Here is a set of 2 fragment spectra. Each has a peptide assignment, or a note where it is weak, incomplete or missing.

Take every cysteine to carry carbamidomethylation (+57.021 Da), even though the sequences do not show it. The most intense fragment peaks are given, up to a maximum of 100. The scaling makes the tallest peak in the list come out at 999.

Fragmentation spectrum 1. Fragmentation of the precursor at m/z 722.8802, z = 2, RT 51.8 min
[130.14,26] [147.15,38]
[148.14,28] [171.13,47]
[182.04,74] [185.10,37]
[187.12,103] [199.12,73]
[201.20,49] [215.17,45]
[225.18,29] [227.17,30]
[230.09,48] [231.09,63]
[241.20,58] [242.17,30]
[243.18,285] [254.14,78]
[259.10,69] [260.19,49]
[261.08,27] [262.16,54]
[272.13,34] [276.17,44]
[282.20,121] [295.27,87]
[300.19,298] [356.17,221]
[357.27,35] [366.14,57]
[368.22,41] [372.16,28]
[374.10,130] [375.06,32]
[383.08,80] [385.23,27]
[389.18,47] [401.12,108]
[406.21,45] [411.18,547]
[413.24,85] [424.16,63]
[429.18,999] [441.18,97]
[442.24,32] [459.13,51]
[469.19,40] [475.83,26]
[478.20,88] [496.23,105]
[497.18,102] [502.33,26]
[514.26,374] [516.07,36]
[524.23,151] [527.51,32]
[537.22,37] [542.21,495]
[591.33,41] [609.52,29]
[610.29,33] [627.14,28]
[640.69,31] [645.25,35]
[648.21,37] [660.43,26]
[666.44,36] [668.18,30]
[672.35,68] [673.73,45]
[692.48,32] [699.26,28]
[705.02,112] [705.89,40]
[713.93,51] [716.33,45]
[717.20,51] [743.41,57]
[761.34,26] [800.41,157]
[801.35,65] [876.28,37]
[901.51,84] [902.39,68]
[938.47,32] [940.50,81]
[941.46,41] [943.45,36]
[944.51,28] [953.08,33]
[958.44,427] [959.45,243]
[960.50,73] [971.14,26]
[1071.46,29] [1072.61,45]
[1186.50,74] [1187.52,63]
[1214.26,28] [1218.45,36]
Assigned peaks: 147.15: y1+ +K, 389.18: y3+ +EI, 502.33: y4+ +L, 672.35: y6+ +GL, 743.41: y7+ +A, 800.41: y8+ +G, 401.12: y8++, 901.51: y9+ +T, 958.44: y10+ +G, 259.10: b2+ +EE, 374.10: b3+ +D, 645.25: b6+ +IGT, 943.45: b10+, 243.18: y2-NH3+, 940.50: y10-H2O+, 356.17: b3-H2O+, 469.19: b4-H2O+, 627.14: b6-H2O+, 231.09: a2+, 459.13: a4+, 357.27: b3-H2O+ isotope, 375.06: b3+ isotope, 801.35: y8+ isotope, 944.51: b10+ isotope, 959.45: y10+ isotope
Top hit: EEDIGTGAGLLEIK
Posterior probability: 99%
Lower-ranked matches: n/a
Theoretical neutral mass: 1443.7457 Da
Observed mass: 1443.746 Da
Residues the ladder does not order: G9-L10, E12-I13

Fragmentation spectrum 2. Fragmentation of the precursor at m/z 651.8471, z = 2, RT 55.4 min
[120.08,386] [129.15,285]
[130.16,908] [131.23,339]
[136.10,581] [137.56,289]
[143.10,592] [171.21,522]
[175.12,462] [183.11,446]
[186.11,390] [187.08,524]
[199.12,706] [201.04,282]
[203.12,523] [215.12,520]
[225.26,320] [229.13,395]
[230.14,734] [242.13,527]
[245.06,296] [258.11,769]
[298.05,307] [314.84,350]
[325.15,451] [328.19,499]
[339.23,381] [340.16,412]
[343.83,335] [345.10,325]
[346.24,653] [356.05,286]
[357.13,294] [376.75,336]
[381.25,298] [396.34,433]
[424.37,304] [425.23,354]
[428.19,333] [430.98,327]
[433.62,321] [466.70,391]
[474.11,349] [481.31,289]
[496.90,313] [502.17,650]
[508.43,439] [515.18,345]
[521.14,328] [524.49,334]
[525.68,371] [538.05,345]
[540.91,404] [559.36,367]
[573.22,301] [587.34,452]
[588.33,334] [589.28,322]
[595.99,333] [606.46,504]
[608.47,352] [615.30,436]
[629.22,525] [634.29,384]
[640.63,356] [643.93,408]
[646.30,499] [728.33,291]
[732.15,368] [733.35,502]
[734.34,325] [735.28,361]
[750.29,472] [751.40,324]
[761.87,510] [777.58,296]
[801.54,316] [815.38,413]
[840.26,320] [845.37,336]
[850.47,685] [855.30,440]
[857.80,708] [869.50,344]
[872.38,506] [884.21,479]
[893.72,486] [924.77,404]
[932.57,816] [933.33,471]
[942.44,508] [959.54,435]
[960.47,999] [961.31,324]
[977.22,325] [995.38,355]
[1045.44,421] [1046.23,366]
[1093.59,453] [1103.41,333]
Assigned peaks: 175.12: y1+ +R, 959.54: y12+, 186.11: b2+ +GK, 245.06: a3+, 559.36: y6+ or b7+, 815.38: y10+ or b11+, 872.38: y11+ or b12+
Top hit: GKSASGAGAGAGAGKR
Posterior probability: 25%
Lower-ranked matches: n/a
Observed mass: 1301.680 Da

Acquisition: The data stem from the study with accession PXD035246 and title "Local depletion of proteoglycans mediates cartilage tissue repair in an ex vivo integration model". Sampled organism(s): Sus scrofa domesticus. Porcine articular cartilage explants were injured (cut) or left uninjured and cultured to study how damaged cartilage surfaces integrate. Newly synthesized proteins were labelled by pulsed SILAC (heavy arginine and lysine for 7 days after a light pre-culture) and the integration tissue was analysed by proteomics. Experimental condition: material: articular cartilage explant; medium: SILAC DMEM with 10% dialyzed FBS, heavy arginine and lysine. Digest: trypsin. MS2 spectra: HCD, acquired on Orbitrap Fusion Lumos. MS2 resolution: low (0.5 m/z tolerance).